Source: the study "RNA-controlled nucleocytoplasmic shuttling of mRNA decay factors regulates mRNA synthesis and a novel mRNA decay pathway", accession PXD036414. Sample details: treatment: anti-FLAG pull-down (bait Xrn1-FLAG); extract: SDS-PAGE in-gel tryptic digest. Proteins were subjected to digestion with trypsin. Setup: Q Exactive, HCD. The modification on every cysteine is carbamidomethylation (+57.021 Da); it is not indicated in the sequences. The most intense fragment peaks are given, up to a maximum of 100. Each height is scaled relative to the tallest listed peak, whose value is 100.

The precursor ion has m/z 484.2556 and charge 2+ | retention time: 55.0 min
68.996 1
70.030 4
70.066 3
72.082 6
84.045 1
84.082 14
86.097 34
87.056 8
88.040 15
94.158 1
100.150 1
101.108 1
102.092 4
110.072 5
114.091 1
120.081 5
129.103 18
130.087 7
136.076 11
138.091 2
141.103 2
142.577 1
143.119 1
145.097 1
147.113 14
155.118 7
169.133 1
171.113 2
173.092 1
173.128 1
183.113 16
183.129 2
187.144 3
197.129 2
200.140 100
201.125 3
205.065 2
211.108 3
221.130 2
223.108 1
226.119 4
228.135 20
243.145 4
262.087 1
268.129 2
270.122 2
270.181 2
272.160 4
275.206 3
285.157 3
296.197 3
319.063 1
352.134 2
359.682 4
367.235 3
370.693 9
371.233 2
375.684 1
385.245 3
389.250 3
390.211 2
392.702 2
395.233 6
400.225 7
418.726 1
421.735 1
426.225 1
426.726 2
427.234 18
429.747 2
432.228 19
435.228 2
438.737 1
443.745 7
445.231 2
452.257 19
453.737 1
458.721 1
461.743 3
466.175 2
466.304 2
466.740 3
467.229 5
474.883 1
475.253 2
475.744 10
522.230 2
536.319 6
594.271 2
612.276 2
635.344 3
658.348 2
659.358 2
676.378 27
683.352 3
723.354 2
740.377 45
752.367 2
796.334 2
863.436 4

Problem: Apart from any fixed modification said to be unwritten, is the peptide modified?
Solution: Yes. To be listed: oxidation on M4.

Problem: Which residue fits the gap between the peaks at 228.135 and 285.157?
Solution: A difference of 57.022 is observed; it matches glycine (G), residue mass 57.021.

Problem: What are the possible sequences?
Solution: NLGM(+15.99)FNKK (99%)

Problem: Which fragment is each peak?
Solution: 84.082 (K-NH3 immonium), 86.097 (L/I immonium), 87.056 (a1), 101.108 (K immonium), 120.081 (F immonium), 129.103 (y1-H2O), 130.087 (y1-NH3), 143.119 (LG-CO internal), 147.113 (y1), 171.113 (LG internal), 200.140 (a2), 205.065 (GM(+15.99) internal), 211.108 (b2-NH3), 228.135 (b2), 243.145 (NK internal), 268.129 (b3-NH3), 275.206 (y2), 285.157 (b3), 352.134 (GM(+15.99)F internal), 370.693 (y6^2), 389.250 (y3), 390.211 (FNK internal), 395.233 (y7-CH4SO^2), 418.726 (y7-NH3^2), 427.234 (y7^2), 452.257 (parent-CH4SO^2), 466.175 (GM(+15.99)FN internal), 475.253 (parent-H2O^2), 475.744 (parent-NH3^2), 536.319 (y4), 676.378 (y6-CH4SO), 683.352 (y5), 723.354 (y6-NH3), 740.377 (y6)

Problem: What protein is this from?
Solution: Enhancer of mRNA-decapping protein 3 (EDC3, P39998), residues 110 to 117.